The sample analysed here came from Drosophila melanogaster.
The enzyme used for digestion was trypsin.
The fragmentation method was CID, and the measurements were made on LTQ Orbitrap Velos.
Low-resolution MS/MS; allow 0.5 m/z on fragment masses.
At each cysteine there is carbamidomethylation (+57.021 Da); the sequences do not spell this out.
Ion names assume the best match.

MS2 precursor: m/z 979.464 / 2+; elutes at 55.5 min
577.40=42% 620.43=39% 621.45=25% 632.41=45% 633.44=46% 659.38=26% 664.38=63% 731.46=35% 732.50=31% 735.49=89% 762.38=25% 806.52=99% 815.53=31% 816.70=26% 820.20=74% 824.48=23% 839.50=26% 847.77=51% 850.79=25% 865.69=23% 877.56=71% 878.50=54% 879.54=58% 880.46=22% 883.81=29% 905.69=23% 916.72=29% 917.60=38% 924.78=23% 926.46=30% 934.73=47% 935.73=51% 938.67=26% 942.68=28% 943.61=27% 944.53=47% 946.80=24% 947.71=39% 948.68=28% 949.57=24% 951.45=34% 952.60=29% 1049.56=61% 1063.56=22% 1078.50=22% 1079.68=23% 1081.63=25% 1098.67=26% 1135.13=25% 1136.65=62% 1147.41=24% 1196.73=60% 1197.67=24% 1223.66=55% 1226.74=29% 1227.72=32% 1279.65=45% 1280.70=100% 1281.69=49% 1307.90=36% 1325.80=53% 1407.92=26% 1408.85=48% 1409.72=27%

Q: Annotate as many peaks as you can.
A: 577.40 y5, 664.38 y6, 735.49 y7, 806.52 y8, 877.56 y9, 1049.56 y11, 1196.73 y12, 1325.80 y13, 865.69 y16^2, 633.44 b5, 762.38 b6, 1081.63 b9, 1223.66 b11, 1063.56 b9-18, 1197.67 y12 iso1

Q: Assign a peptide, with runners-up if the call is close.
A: LDFEQEM(ox)ATAAASTSLEK - 90%

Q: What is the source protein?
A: Actin-87E (Act87E, P10981), residues 222 to 239 (shared; other genes: 5).

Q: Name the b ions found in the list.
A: b5, b6, b9 and b11.

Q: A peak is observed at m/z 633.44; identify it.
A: m/z: 633.44 | Ion: b5 | Description: the first 5 residues (LDFEQ), charge 1+